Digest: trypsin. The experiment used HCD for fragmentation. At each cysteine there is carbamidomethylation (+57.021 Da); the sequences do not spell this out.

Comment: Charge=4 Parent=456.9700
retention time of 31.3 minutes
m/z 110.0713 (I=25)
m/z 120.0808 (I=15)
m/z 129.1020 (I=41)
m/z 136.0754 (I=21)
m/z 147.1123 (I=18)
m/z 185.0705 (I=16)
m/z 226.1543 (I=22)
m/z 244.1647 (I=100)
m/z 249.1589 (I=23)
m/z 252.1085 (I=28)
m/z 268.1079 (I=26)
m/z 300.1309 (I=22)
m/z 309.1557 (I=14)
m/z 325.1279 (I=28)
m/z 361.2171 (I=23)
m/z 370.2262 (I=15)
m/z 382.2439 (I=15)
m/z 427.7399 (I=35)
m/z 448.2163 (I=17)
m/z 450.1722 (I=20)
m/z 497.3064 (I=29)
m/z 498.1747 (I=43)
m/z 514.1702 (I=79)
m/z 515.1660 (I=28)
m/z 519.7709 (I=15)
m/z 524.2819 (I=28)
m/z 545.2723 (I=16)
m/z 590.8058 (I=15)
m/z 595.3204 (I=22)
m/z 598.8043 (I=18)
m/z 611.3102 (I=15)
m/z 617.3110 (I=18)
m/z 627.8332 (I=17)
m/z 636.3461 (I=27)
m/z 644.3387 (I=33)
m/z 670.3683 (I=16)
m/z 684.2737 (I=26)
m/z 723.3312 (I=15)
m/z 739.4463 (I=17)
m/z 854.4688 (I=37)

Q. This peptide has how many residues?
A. The peptide has 16 residues.

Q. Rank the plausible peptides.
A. HNM(ox)DIGTWDNKGPVPK
Probability correct: 99%
Alternatives: none in contention

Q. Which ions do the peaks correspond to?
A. y2 at 244.1647, b4 at 514.1702, y1-H2O at 129.1020, y8 at 854.4688, y8++ at 427.7399, y5 at 497.3064, b2 at 252.1085, b6 at 684.2737, immonium H at 110.0713, y5++ at 249.1589, y2-H2O at 226.1543, b4-CH4SO at 450.1722, y1 at 147.1123, y7 at 739.4463, int. KGPV at 382.2439, y7++ at 370.2262, y11-H2O++ at 590.8058

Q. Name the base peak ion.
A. That's y2 at m/z 244.1647, in other words the last 2 residues (PK), charge 1+.